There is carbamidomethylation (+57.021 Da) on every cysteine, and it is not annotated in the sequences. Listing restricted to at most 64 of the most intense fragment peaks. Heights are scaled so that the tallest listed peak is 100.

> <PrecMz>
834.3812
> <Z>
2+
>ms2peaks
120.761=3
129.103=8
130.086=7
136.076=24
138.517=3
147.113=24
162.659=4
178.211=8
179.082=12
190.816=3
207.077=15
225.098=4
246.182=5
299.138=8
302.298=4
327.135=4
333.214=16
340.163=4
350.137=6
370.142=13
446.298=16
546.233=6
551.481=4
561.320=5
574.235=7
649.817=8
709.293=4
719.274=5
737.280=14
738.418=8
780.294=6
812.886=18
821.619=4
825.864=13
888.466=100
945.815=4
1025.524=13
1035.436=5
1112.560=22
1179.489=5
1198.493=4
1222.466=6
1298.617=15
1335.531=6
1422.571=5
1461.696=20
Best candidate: [Carbamyl]-YYGESHPTEDLSVK (0.60); [Carbamyl]-YYGESHPTEDISVK (0.25)
I/L variants: identical fragment masses.
Labelled peaks (best match): 888.466 -> y8, 147.113 -> y1, 136.076 -> imm Y, 1112.560 -> y10, 1461.696 -> y13, 446.298 -> y4, 333.214 -> y3, 1298.617 -> y12, 207.077 -> b1, 1025.524 -> y9, 370.142 -> b2, 825.864 -> prec-NH3 2+, 179.082 -> a1, 649.817 -> y12 2+, 129.103 -> y1-H2O, 130.086 -> y1-NH3, 1222.466 -> b10, 780.294 -> b6, 350.137 -> internal-YGE, 246.182 -> y2, 561.320 -> y5, 1422.571 -> b12, 225.098 -> internal-SH

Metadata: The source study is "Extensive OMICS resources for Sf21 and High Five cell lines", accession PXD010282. Organisms in this study: Spodoptera frugiperda and Trichoplusia ni. Recorded for this sample: strain: High Five; material: cells; extract: tryptic peptides, high pH reversed-phase prefractionated; method: MaxQuant Andromeda peak list, HCD FTMS. The digest was prepared with trypsin. Fragment m/z values are singly charged equivalents where a charge could be assigned, and as recorded otherwise.